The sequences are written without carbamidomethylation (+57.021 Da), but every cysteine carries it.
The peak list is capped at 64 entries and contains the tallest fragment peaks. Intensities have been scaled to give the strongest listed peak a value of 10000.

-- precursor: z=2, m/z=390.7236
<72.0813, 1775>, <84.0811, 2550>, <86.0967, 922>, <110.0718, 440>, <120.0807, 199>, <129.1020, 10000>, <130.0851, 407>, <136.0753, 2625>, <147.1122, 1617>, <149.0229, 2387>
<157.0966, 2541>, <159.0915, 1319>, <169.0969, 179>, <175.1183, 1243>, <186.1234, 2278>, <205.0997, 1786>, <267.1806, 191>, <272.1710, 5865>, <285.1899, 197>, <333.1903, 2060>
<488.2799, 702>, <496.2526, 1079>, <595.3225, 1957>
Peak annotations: y1 = 175.1183 | y5 = 595.3225 | b2 = 186.1234 | b3 = 285.1899 | b2-NH3 = 169.0969 | b3-H2O = 267.1806 | immonium V = 72.0813 | immonium K-NH3 = 84.0811 | immonium H = 110.0718
Proposed peptide: KGVPSHR
Match confidence: 0.90
Modified residues: none
Intensity explained: 24%
Cleavages seen: 3 of 6
Measured neutral mass: 779.433 Da
Peptide ends: one end was not made by the enzyme
Residues whose order the peaks leave open: K1-G2, P4-H6

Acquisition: Organism: Pseudomonas putida KT2440. Experimental condition: strain: PaW85 (KT2440 isogenic); material: whole cells; genotype: rluA deletion; medium: M9 glucose + casamino acids; time: mid-log phase. Cleaved with trypsin. MS instrument: LTQ Orbitrap XL.